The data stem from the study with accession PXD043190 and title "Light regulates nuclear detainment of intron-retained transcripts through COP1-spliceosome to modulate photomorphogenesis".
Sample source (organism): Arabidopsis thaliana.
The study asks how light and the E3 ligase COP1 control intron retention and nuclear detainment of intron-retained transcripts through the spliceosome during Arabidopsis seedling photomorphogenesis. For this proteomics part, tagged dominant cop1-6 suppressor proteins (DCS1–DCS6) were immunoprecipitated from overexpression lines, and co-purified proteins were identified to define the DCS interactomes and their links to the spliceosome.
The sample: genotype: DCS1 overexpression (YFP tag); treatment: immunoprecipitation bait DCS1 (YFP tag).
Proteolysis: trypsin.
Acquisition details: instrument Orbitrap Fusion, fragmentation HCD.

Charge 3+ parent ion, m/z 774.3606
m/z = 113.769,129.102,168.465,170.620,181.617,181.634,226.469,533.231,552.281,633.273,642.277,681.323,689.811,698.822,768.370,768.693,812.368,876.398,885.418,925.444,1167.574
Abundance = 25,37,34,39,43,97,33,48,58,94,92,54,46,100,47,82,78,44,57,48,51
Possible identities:
  ESSVEEREHAELLMEYQNK | good, 90%
Mods: none | Monoisotopic mass: 2320.0641 Da | Error: -1.8 ppm | Intensity explained: 78% | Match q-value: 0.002 | Stretches of unproven order: E1-A10, Y16-K19
Peak identities: 129.102 = y1-18, 533.231 = b9-18^2, 552.281 = y4, 633.273 = b11-18^2, 642.277 = b11^2, 681.323 = y5, 689.811 = b12-18^2, 698.822 = b12^2, 768.370 = precursor-18^3, 768.693 = precursor-17^3, 812.368 = y6, 876.398 = b15-18^2, 885.418 = b15^2, 925.444 = y7, 1167.574 = y9